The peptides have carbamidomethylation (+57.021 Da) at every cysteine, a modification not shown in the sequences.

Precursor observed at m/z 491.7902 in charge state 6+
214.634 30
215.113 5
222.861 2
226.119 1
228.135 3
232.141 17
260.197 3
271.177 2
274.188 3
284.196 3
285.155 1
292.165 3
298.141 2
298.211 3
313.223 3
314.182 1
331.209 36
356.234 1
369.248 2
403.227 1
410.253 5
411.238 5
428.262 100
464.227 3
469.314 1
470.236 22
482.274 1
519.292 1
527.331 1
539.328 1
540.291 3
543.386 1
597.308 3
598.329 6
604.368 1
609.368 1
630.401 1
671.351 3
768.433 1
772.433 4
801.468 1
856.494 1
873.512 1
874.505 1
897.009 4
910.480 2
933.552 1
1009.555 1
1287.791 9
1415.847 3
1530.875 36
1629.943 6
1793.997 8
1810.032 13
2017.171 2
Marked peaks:
- 428.262: y4
- 331.209: y3
- 1530.875: b13
- 214.634: y4²⁺
- 470.236: b4
- 232.141: y2
- 1287.791: b11
- 1629.943: b14
- 598.329: b5
- 411.238: y4-NH3
- 410.253: y4-H2O
- 215.113: y2-NH3
- 897.009: b15²⁺
- 228.135: IGG internal
- 292.165: YK internal
- 1415.847: b12
- 2017.171: b17-NH3
- 314.182: y3-NH3
- 539.328: b9²⁺
- 527.331: y5
- 285.155: GGIG internal
Proposed sequence: RPTDKPLRLPLQDVYKIGGIGTVPVGR - 0.90
Precursor error: +0.0 ppm; Explained intensity: 78%; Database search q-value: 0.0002; Measured neutral mass: 2944.698 Da; Residues whose order the peaks leave open: R1-D4, P6-L9, P10-L11, K16-T22, G26-R27

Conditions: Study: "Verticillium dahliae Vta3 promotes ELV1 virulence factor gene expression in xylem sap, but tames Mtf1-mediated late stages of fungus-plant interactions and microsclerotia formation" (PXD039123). Sample origin: Verticillium dahliae JR2. The peptides result from digestion with trypsin. Measured on Q Exactive HF. Note that fragments of known charge are reported as if singly charged.